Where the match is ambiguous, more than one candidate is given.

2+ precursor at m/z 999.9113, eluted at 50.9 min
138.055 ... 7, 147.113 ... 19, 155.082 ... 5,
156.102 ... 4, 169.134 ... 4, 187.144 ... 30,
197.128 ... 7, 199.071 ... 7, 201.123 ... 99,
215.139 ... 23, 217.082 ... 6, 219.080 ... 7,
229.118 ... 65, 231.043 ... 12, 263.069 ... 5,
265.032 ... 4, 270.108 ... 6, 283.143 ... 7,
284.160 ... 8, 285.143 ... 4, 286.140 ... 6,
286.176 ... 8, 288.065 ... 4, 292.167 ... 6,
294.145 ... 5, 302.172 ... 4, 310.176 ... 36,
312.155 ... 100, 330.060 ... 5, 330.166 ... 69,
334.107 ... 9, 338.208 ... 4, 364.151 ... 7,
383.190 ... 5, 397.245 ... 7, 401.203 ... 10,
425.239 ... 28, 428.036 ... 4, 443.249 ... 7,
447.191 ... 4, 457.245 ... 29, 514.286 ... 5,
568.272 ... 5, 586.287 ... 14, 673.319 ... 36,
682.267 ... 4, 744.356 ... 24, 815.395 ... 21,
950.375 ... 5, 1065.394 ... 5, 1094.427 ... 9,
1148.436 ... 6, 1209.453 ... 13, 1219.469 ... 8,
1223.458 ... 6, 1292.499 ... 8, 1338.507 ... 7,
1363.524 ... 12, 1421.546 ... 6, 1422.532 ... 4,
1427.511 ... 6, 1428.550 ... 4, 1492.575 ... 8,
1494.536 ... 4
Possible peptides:
1. DITLAM[Oxidation]DC[Glutathione]AASEFYK	90%
Chemical formula: C83H127N19O32S3
Error: +1.2 ppm
Intensity explained: 77%
Backbone bonds with an ion: 12 of 14
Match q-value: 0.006
Residues whose order the peaks leave open: D1-I2, D7-C8
Peak assignments:
138.055 ... 7 [n/a], 147.113 ... 19 [y1], 155.082 ... 5 [n/a],
156.102 ... 4 [n/a], 169.134 ... 4 [n/a], 187.144 ... 30 [int IT-CO],
197.128 ... 7 [int IT-H2O], 199.071 ... 7 [int SE-H2O], 201.123 ... 99 [a2],
215.139 ... 23 [int IT], 217.082 ... 6 [int SE], 219.080 ... 7 [int AM[Oxidation]],
229.118 ... 65 [b2], 231.043 ... 12 [n/a], 263.069 ... 5 [int M[Oxidation]D],
265.032 ... 4 [n/a], 270.108 ... 6 [n/a], 283.143 ... 7 [n/a],
284.160 ... 8 [n/a], 285.143 ... 4 [n/a], 286.140 ... 6 [n/a],
286.176 ... 8 [int TLA], 288.065 ... 4 [n/a], 292.167 ... 6 [y2-H2O],
294.145 ... 5 [n/a], 302.172 ... 4 [a3], 310.176 ... 36 [y2],
312.155 ... 100 [b3-H2O], 330.060 ... 5 [n/a], 330.166 ... 69 [b3],
334.107 ... 9 [int AM[Oxidation]D], 338.208 ... 4 [n/a], 364.151 ... 7 [int SEF],
383.190 ... 5 [n/a], 397.245 ... 7 [n/a], 401.203 ... 10 [n/a],
425.239 ... 28 [b4-H2O], 428.036 ... 4 [n/a], 443.249 ... 7 [b4],
447.191 ... 4 [int LAM[Oxidation]D], 457.245 ... 29 [y3], 514.286 ... 5 [b5],
568.272 ... 5 [y4-H2O], 586.287 ... 14 [y4], 673.319 ... 36 [y5],
682.267 ... 4 [n/a], 744.356 ... 24 [y6], 815.395 ... 21 [y7],
950.375 ... 5 [n/a], 1065.394 ... 5 [n/a], 1094.427 ... 9 [n/a],
1148.436 ... 6 [n/a], 1209.453 ... 13 [n/a], 1219.469 ... 8 [n/a],
1223.458 ... 6 [n/a], 1292.499 ... 8 [n/a], 1338.507 ... 7 [y9],
1363.524 ... 12 [n/a], 1421.546 ... 6 [n/a], 1422.532 ... 4 [n/a],
1427.511 ... 6 [n/a], 1428.550 ... 4 [n/a], 1492.575 ... 8 [y11-CH4SO],
1494.536 ... 4 [n/a]

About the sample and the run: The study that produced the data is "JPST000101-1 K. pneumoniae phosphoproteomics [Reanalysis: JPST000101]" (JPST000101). Taxon: Klebsiella pneumoniae. Conditions of this sample: extract: phosphopeptide enrichment. The protease here was trypsin. Instrument = TripleTOF 5600.